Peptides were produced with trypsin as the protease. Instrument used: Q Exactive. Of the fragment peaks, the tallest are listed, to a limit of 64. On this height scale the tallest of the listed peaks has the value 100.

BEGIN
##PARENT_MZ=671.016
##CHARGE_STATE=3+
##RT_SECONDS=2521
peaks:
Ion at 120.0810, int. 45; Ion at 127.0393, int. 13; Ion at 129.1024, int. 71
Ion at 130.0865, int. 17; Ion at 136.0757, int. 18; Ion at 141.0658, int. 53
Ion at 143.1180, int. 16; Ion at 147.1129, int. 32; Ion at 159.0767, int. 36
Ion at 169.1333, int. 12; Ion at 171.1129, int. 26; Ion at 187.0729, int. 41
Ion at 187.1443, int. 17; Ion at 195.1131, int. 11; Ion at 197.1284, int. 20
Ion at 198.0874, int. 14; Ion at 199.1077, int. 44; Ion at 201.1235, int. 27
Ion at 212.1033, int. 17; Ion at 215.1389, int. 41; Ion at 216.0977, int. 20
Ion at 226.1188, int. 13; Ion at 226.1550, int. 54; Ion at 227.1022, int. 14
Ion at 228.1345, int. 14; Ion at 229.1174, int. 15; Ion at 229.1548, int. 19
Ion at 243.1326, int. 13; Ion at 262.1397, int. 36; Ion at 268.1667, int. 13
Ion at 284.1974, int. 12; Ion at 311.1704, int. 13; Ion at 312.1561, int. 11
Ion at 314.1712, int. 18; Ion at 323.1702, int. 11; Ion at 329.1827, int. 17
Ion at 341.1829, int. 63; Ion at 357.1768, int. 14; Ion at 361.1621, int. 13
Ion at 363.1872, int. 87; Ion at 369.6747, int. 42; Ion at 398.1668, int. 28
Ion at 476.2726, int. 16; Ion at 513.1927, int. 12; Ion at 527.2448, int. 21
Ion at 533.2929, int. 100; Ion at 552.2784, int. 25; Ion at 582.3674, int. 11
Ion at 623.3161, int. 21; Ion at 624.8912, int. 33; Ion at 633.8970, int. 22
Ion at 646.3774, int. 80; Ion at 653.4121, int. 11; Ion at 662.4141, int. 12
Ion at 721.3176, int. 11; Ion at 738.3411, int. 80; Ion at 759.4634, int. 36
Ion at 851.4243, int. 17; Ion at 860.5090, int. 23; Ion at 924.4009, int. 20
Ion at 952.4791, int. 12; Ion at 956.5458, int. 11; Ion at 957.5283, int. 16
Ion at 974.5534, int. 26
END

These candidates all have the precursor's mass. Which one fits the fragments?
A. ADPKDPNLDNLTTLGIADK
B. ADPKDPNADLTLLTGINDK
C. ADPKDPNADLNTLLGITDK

Option C.

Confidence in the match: confident, 99%
Ion assignments:
mz,ion
129.1024,y(1)-H2O
130.0865,y(1)-NH3
143.1180,internal-LG-CO
147.1129,y(1)
159.0767,a(2)
171.1129,internal-LG
187.0729,b(2)
187.1443,internal-TL-CO
197.1284,internal-TL-H2O
198.0874,internal-NT-H2O
201.1235,internal-DL-CO
212.1033,internal-PN
215.1389,internal-TL
216.0977,internal-NT
226.1550,internal-PK
228.1345,internal-LN
229.1174,internal-DL
262.1397,y(2)
284.1974,internal-LLG
311.1704,internal-LNT-H2O
329.1827,internal-LNT
341.1829,internal-DPK
361.1621,b(7)-NH3 2+
363.1872,y(3)
369.6747,b(7) 2+
398.1668,internal-DPNA
476.2726,y(4)
527.2448,b(5)
533.2929,y(5)
552.2784,internal-PKDPN
623.3161,internal-PKDPNA
646.3774,y(6)
721.3176,b(7)-NH3
738.3411,b(7)
759.4634,y(7)
860.5090,y(8)
924.4009,b(9)
956.5458,y(9)-H2O
957.5283,y(9)-NH3
974.5534,y(9)